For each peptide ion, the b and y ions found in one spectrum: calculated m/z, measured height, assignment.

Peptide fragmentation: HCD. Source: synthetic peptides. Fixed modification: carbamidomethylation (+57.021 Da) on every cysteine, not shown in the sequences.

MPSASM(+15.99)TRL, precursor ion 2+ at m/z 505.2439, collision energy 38
[
132.102=3 "y1"
229.101=8 "b2"
288.203=5 "y2"
316.133=12 "b3"
389.251=10 "y3"
439.724=33 "y8^2"
536.286=7 "y4"
623.318=30 "y5"
694.355=42 "y6"
781.387=100 "y7"
878.440=28 "y8"
]

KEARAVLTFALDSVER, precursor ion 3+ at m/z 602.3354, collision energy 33
[
175.119=34 "y1"
258.145=2 "b2"
278.664=2 "b5^2"
304.162=8 "y2"
328.198=14 "b6^2"
329.182=2 "b3"
359.690=5 "y6^2"
384.740=20 "b7^2"
403.230=9 "y3"
435.264=28 "b8^2"
468.743=2 "y8^2"
485.283=2 "b4"
490.262=75 "y4"
508.798=26 "b9^2"
544.317=27 "b10^2"
556.320=3 "b5"
600.859=4 "b11^2"
605.289=100 "y5"
655.389=12 "b6"
658.372=3 "b12^2"
718.373=68 "y6"
768.473=14 "b7"
774.431=8 "y14^2"
789.410=56 "y7"
838.952=15 "y15^2"
869.520=13 "b8"
936.479=20 "y8"
1016.589=7 "b9"
1037.526=9 "y9"
1087.626=10 "b10"
1150.610=1 "y10"
]

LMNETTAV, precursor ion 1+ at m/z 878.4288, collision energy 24
[
245.132=6 "b2"
290.171=4 "y3"
359.175=17 "b3"
391.219=8 "y4"
488.217=46 "b4"
520.261=10 "y5"
589.265=60 "b5"
634.304=20 "y6"
690.313=54 "b6"
761.350=100 "b7"
765.345=4 "y7"
]

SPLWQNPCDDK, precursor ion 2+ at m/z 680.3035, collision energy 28
[
147.113=7 "y1"
185.092=42 "b2"
262.140=26 "y2"
298.176=58 "b3"
377.167=10 "y3"
484.255=29 "b4"
531.719=9 "y8^2"
537.197=6 "y4"
588.261=11 "y9^2"
612.314=19 "b5"
634.250=79 "y5"
636.788=47 "y10^2"
726.357=17 "b6"
748.293=67 "y6"
876.352=70 "y7"
983.440=2 "b8"
1062.431=100 "y8"
1098.467=8 "b9"
1175.515=33 "y9"
1213.494=2 "b10"
]

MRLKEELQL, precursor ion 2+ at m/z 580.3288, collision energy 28
[
132.102=6 "y1"
260.160=37 "y2"
288.149=14 "b2"
329.689=2 "b5^2"
373.245=11 "y3"
380.216=2 "y6^2"
394.210=7 "b6^2"
401.233=8 "b3"
436.758=30 "y7^2"
450.752=39 "b7^2"
502.287=2 "y4"
514.781=97 "b8^2"
529.328=19 "b4"
658.370=20 "b5"
759.425=9 "y6"
787.413=52 "b6"
872.509=28 "y7"
900.497=100 "b7"
1028.556=10 "b8"
]

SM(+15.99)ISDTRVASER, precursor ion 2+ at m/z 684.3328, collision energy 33
[
175.119=29 "y1"
235.075=14 "b2"
304.162=2 "y2"
348.159=3 "b3"
359.204=4 "y6^2"
391.194=3 "y3"
409.728=100 "y7^2"
435.191=1 "b4"
462.231=4 "y4"
467.241=4 "y8^2"
510.757=3 "y9^2"
561.299=6 "y5"
567.299=7 "y10^2"
807.367=1 "b7"
818.448=2 "y7"
977.472=2 "b9"
1193.547=5 "b11"
]

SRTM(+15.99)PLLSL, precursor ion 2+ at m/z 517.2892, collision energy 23
[
132.102=18 "y1"
219.134=77 "y2"
295.142=4 "b5^2"
332.218=10 "y3"
351.684=28 "b6^2"
408.226=34 "b7^2"
451.742=36 "b8^2"
492.223=15 "b4"
542.355=8 "y5"
702.360=34 "b6"
815.444=100 "b7"
902.476=25 "b8"
]

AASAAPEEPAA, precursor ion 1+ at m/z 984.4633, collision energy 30
[
143.081=3 "b2"
161.092=14 "y2"
230.114=8 "b3"
258.145=80 "y3"
301.151=32 "b4"
372.188=27 "b5"
387.187=15 "y4"
469.241=4 "b6"
598.283=4 "b7"
613.283=100 "y6"
684.320=12 "y7"
727.326=15 "b8"
]

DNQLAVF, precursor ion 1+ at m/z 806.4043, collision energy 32
[
230.077=31 "b2"
265.155=10 "y2"
358.136=100 "b3"
471.220=53 "b4"
542.257=22 "b5"
]

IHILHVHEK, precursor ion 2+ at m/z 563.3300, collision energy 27
[
147.113=7 "y1"
251.150=84 "b2"
276.155=8 "y2"
364.234=42 "b3"
413.214=17 "y3"
425.756=4 "b7^2"
477.318=8 "b4"
490.277=15 "b8^2"
506.788=81 "y8^2"
512.283=11 "y4"
614.377=4 "b5"
649.342=21 "y5"
713.446=9 "b6"
762.426=48 "y6"
850.505=8 "b7"
875.510=100 "y7"
979.547=7 "b8"
]

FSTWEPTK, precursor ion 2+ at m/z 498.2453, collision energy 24
[
147.113=7 "y1"
235.108=42 "b2"
248.160=2 "y2"
330.671=4 "y5^2"
345.213=35 "y3"
381.195=20 "y6^2"
424.711=2 "y7^2"
474.256=17 "y4"
651.277=2 "b5"
660.335=45 "y5"
761.383=100 "y6"
848.415=63 "y7"
]